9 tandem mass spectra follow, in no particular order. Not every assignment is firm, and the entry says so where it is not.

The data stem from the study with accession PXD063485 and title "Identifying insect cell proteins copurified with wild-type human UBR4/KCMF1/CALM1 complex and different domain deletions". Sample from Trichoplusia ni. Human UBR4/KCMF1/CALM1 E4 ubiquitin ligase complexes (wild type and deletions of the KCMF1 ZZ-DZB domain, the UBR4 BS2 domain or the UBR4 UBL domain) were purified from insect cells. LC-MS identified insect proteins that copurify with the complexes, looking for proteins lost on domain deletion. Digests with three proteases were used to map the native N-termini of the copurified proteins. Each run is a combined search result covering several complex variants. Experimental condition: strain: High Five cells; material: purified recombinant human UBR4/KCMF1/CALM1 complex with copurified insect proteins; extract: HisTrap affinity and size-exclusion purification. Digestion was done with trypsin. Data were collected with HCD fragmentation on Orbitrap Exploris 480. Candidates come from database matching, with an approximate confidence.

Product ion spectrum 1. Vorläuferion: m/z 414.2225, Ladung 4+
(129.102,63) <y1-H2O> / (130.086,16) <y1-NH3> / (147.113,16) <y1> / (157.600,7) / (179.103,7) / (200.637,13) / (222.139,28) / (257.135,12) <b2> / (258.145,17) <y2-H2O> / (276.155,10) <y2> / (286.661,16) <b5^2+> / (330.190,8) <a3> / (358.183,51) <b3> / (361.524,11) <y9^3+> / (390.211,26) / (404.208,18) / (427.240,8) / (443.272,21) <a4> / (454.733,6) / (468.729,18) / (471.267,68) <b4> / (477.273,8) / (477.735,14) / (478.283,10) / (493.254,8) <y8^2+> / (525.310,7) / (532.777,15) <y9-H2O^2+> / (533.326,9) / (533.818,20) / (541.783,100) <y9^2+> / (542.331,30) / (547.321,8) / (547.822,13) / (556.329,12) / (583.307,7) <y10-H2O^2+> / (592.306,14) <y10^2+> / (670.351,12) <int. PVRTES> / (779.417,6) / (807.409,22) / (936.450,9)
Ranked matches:
  (+43.01)-GRTITPVRTESHEK, good
Modified residues: carbamylation on the N-terminus | Explained intensity: 61% | Cleavages seen: 7 of 13

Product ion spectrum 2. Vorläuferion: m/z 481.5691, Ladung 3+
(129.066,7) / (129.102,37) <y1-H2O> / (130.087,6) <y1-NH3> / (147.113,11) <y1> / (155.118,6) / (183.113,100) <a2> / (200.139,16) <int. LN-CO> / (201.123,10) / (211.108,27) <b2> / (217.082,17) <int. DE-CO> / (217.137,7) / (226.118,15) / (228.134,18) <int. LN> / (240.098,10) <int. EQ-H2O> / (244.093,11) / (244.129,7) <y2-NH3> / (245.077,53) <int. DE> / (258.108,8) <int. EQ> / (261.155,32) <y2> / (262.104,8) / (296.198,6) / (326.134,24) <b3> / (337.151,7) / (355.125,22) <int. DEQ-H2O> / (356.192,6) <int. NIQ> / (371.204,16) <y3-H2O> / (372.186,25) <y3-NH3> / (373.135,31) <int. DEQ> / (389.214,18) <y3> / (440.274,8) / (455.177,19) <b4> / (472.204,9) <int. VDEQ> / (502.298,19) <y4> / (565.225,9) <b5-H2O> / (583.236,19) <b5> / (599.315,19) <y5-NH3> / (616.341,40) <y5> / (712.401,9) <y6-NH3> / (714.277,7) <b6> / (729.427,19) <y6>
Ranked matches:
  (-18.01)-EVDEQMLNIQNK, fair

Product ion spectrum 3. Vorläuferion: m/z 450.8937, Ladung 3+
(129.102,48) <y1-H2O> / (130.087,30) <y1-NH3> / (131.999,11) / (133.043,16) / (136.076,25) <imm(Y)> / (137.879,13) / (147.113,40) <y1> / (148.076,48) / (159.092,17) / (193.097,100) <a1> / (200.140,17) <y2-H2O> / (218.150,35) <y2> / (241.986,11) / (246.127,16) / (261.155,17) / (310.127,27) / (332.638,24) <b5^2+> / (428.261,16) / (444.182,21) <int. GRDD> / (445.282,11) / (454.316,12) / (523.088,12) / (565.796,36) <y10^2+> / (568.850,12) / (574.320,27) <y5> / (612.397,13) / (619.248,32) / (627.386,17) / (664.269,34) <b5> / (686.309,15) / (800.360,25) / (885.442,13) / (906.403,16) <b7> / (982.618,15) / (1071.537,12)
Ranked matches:
  (+57.02)-YGRDDIENIAK, fair

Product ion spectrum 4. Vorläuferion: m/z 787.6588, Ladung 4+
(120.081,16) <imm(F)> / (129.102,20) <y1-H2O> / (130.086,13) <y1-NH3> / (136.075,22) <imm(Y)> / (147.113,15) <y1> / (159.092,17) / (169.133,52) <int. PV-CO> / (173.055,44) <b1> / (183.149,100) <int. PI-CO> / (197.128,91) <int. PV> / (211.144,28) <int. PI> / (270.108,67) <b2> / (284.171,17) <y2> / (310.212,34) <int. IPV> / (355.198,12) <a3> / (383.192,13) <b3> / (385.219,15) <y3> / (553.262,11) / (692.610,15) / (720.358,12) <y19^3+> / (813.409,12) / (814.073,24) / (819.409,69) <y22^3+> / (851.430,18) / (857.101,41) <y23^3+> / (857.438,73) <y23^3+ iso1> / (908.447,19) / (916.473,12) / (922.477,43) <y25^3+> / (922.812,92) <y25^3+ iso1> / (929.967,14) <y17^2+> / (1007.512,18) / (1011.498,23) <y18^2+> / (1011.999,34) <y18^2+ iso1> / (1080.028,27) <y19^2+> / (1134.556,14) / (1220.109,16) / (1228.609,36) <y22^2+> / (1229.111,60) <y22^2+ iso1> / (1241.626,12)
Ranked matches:
  (+43.01)-EPIPVLPTVHYNMGGTPTNFRGEVITHK, tentative

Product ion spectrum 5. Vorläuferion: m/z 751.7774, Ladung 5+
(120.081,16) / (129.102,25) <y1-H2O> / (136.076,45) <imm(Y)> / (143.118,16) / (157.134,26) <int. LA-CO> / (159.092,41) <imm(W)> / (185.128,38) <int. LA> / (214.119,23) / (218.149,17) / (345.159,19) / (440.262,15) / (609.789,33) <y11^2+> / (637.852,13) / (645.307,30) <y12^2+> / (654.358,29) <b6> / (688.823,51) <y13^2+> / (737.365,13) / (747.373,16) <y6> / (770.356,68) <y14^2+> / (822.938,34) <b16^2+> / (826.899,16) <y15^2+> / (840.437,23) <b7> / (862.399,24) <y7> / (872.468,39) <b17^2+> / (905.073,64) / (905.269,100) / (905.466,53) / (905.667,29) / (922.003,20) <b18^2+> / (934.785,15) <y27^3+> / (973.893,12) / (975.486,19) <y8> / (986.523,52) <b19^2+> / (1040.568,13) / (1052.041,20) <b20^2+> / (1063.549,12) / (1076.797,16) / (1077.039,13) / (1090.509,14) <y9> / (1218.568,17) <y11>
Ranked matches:
  (+57.02)-KGNSPLWLAANGGHLAVVEMLYSAGADIDSQDNRK, speculative

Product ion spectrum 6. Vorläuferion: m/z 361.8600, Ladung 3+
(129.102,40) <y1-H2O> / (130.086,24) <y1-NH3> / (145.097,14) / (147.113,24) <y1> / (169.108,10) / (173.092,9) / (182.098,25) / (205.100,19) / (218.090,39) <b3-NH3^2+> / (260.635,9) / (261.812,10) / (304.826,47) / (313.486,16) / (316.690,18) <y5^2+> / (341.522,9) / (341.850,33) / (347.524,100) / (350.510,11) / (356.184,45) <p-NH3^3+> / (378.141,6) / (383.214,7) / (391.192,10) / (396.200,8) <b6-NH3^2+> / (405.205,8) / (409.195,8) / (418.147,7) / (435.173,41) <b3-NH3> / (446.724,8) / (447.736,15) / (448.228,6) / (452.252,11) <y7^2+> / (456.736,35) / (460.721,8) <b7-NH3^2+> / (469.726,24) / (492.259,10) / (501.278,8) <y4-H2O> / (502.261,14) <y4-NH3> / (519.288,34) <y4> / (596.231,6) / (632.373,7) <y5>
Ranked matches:
  (+43.01)-HRDLSREK, fair

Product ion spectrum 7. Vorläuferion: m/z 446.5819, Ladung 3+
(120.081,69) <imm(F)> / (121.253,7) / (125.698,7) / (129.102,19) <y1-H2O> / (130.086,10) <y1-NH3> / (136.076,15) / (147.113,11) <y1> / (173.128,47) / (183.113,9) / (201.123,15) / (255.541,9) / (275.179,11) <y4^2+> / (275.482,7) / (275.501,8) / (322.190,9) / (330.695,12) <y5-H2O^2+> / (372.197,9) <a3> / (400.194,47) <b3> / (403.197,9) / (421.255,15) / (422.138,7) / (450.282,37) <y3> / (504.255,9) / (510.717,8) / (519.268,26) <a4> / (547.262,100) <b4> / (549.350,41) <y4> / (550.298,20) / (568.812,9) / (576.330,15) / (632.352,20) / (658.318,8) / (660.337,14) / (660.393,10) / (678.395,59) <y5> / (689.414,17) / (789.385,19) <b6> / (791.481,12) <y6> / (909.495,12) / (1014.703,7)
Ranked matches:
  (+43.01)-REAFLEVFRK, fair

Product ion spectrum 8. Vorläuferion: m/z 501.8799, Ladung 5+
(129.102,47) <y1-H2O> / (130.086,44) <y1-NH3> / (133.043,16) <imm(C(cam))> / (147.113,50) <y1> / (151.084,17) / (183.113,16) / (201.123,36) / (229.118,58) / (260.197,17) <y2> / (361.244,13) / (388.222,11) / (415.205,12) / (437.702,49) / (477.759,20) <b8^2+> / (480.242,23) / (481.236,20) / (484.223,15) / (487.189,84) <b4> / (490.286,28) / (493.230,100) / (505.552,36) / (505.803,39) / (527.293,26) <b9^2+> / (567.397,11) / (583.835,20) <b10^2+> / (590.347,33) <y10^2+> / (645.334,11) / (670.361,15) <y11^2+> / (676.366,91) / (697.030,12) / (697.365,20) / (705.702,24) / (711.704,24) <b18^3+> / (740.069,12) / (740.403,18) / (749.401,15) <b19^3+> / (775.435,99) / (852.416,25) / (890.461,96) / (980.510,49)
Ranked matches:
  (+43.01)-GDRDVRLVVLC(+57.02)HDRPTVTLLK, speculative

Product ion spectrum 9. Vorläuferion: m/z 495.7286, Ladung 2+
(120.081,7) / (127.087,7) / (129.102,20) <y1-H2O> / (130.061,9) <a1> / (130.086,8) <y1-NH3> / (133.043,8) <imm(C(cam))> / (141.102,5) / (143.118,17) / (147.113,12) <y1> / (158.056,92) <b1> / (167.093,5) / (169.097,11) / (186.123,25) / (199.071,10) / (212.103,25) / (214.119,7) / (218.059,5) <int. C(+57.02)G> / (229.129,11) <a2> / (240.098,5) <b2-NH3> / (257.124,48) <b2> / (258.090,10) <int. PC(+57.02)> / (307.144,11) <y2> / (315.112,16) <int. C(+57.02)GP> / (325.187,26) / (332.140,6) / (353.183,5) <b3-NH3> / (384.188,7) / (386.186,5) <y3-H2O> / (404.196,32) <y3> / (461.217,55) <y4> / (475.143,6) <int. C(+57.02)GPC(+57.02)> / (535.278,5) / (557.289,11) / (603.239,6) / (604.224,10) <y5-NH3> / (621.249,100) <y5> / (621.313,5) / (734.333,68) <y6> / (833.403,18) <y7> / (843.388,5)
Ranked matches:
  (+43.01)-NVIC(+57.02)GPC(+57.02)K, good
Modified residues: carbamylation on the N-terminus, carbamidomethylation on C4 and carbamidomethylation on C7 | Explained intensity: 74% | Cleavages seen: 7 of 7